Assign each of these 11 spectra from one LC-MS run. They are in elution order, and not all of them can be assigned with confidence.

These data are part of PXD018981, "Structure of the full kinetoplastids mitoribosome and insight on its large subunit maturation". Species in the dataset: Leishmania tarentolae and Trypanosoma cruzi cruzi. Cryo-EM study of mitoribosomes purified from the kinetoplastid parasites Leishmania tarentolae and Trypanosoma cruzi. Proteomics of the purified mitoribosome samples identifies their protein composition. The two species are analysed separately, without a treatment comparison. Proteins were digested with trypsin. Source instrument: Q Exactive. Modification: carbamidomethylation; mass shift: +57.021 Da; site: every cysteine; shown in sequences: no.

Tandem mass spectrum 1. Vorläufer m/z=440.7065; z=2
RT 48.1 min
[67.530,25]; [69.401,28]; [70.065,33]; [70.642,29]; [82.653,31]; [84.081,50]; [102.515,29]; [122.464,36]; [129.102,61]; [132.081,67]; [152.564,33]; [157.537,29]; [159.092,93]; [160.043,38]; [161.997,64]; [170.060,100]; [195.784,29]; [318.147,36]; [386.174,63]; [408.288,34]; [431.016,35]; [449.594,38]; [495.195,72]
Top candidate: unassigned
Precursor neutral mass: 879.398 Da

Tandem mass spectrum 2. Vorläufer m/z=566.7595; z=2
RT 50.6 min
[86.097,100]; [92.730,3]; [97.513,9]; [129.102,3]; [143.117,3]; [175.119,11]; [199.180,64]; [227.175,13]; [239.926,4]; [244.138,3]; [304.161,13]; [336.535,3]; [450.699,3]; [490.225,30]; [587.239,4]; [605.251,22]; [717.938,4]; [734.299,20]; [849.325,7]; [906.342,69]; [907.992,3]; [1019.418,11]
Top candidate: LLNEDEEDR (confidence 0.50); something unlisted (confidence 0.50)
Precursor neutral mass: 1131.504 Da
Labelled peaks:
m/z 86.10: immonium L/I
m/z 175.12: y_1
m/z 199.18: a_2
m/z 227.18: b_2
m/z 906.34: y_7
m/z 1019.42: y_8

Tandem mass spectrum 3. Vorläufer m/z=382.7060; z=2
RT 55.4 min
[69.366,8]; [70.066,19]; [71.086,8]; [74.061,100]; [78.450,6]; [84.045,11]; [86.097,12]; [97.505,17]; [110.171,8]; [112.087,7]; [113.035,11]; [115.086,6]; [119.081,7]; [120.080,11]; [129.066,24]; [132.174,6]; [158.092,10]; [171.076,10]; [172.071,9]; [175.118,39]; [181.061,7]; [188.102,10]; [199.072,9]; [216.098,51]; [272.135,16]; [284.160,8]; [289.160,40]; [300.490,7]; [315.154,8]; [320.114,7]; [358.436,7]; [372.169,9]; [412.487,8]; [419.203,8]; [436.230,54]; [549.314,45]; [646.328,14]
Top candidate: not identified
Precursor neutral mass: 763.397 Da

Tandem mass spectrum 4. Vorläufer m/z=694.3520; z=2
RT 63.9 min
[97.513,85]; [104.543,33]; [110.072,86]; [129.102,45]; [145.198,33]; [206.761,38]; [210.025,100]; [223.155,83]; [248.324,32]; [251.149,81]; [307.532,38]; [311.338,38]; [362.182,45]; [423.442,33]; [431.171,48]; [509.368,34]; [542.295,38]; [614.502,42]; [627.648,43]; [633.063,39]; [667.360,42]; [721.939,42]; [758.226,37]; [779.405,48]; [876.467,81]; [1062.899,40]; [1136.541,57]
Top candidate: unassigned
Precursor neutral mass: 1386.689 Da

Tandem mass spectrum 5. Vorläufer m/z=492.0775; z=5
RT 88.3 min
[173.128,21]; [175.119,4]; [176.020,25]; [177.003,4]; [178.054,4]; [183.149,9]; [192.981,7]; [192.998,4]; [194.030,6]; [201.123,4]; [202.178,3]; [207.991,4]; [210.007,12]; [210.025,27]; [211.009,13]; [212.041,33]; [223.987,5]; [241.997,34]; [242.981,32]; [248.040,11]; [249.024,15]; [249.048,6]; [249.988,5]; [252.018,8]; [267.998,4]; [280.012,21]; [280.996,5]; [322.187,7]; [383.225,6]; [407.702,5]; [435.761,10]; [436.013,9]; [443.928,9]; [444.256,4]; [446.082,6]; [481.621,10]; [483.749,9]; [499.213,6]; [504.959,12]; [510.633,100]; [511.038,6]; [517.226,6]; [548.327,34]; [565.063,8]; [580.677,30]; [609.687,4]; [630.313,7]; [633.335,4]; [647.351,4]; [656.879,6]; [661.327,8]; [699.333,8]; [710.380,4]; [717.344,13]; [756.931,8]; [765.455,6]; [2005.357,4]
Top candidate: no peptide assigned
Precursor neutral mass: 2455.351 Da

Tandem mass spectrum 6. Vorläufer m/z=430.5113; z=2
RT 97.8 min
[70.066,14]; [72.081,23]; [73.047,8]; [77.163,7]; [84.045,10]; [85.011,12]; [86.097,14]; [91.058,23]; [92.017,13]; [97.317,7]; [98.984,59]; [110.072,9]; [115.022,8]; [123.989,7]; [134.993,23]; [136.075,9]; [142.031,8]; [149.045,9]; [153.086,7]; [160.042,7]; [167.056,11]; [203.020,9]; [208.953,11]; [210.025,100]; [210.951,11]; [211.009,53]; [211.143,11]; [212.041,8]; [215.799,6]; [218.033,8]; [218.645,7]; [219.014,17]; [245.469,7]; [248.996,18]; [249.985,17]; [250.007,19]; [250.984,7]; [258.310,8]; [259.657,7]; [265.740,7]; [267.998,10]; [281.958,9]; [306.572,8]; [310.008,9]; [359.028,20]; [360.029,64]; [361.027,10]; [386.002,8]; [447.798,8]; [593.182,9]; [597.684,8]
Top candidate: not identified
Precursor neutral mass: 859.008 Da

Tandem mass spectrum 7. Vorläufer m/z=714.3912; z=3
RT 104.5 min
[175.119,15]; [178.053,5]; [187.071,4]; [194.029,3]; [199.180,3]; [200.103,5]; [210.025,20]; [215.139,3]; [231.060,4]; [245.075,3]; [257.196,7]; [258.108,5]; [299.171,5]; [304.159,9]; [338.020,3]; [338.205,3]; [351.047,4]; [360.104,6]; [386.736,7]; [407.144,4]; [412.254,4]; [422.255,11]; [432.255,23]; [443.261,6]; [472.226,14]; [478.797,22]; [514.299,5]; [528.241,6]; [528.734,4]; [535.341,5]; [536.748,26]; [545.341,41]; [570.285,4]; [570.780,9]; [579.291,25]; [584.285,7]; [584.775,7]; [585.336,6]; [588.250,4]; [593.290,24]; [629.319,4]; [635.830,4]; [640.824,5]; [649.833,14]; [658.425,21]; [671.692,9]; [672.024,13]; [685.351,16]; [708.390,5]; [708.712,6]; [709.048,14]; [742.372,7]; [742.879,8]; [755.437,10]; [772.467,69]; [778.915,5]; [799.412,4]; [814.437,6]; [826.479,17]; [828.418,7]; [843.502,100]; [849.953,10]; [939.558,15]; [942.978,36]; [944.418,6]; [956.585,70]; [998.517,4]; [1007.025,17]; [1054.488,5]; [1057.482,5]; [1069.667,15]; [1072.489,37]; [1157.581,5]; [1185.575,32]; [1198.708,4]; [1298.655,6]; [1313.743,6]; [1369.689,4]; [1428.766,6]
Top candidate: no peptide assigned
Precursor neutral mass: 2140.152 Da

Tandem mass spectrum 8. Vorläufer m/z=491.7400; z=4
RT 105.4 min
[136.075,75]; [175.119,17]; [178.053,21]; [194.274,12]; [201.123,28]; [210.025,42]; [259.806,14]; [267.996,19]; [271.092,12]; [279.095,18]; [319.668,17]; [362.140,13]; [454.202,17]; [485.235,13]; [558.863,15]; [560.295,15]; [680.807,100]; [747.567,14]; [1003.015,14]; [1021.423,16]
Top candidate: no reliable match
Precursor neutral mass: 1962.931 Da

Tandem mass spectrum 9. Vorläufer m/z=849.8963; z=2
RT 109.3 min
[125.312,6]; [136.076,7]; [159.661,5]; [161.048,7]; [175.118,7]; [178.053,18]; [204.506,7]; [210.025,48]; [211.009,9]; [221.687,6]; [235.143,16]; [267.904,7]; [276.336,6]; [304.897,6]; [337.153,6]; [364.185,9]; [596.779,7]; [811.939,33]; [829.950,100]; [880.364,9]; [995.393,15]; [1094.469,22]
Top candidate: YVTLQVDMGEEQMR (confidence 0.90)
Modifications: none
Elemental formula: C71H115N19O25S2
Cleavages seen: 5 of 13
Precursor neutral mass: 1697.778 Da
Labelled peaks:
m/z 136.08: immonium Y
m/z 175.12: y_1
m/z 235.14: a_2
m/z 364.19: b_3
m/z 880.36: y_7
m/z 995.39: y_8
m/z 1094.47: y_9

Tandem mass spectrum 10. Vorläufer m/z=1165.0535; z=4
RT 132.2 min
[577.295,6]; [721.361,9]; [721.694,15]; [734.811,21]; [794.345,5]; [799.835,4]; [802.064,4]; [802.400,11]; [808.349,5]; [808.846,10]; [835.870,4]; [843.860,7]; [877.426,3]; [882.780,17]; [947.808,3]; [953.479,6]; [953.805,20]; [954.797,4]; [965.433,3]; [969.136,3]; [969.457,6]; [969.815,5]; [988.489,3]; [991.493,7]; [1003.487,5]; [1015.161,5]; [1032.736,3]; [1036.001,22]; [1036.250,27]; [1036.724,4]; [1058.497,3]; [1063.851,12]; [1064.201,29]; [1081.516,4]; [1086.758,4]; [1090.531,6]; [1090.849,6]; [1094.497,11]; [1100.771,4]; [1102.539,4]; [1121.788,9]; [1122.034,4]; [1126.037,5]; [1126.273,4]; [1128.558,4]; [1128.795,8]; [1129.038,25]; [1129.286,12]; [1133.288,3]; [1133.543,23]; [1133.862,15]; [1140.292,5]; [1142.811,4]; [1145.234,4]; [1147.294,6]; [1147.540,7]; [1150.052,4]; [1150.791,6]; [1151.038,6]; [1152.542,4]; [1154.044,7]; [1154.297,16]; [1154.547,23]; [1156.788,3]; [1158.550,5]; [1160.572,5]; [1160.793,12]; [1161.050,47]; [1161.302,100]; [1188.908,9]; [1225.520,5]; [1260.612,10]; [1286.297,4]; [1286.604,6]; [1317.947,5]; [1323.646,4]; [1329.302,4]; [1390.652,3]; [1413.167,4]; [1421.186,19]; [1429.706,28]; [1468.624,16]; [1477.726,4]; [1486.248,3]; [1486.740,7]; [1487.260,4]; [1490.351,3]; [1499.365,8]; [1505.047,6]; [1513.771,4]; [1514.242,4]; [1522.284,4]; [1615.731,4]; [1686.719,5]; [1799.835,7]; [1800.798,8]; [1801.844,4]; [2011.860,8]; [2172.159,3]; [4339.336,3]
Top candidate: no reliable match
Precursor neutral mass: 4656.185 Da

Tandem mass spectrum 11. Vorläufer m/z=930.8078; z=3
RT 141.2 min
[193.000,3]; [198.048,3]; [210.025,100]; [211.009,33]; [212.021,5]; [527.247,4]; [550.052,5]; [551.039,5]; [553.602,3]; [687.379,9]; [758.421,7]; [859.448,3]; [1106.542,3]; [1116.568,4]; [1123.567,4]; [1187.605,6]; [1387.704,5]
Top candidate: DSGATILTSDTVEITVAGSDAVPEKASR (confidence 0.60); something unlisted (confidence 0.40)
Precursor neutral mass: 2789.402 Da
Labelled peaks:
m/z 527.25: b_6-H2O
m/z 687.38: y_6
m/z 1116.57: y_11
m/z 1123.57: y_22²⁺
m/z 1187.61: y_12
m/z 1387.70: y_14